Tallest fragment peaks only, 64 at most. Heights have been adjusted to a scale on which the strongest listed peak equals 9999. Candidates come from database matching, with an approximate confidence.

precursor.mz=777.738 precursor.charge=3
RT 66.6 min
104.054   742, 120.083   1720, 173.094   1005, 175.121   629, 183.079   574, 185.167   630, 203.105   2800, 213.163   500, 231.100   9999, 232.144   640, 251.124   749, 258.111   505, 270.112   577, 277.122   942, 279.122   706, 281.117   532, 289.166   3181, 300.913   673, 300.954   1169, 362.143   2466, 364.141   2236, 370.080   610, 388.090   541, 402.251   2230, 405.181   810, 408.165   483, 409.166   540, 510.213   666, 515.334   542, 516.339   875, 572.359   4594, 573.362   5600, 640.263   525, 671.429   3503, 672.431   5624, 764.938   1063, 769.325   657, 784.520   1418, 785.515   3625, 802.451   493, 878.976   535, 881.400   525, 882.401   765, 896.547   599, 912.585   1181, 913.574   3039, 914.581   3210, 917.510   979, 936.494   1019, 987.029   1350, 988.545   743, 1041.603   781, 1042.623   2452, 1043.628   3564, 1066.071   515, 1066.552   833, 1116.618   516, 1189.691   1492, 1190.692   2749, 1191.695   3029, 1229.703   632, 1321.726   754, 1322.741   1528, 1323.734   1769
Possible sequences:
- EASATDDLGEILQAGLDSIEKR	good, 90%
Formula: C97H163N27O39
Share of listed intensity explained: 10%
Backbone bonds with an ion: 10 of 21
Organism: Carnobacterium maltaromaticum
Precursor neutral mass: 2330.192 Da
Order not fixed by the main ion series: E1-A2, S3-A4, D7-L8, G9-I11, G15-K21
Fragment ions: y18(2+) = 987.029; y14(2+) = 764.938; y17(2+) = 936.494; a2 = 173.094; y8 = 917.510; y9 = 988.545; y11 = 1229.703; y1 = 175.121; b3-18 = 270.112; b2-18 = 183.079; y16(2+) = 878.976; y10 = 1116.618; y20(2+) = 1066.071

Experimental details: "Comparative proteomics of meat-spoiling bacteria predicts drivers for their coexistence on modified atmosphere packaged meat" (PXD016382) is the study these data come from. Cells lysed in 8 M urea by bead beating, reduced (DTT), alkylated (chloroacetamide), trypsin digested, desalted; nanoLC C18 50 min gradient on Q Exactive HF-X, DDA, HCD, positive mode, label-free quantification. Sample details: material: bacterial cells; medium: meat simulation medium; time: exponential growth phase. The protease used was trypsin. Mass spectrometer Q Exactive HF-X, fragmentation HCD.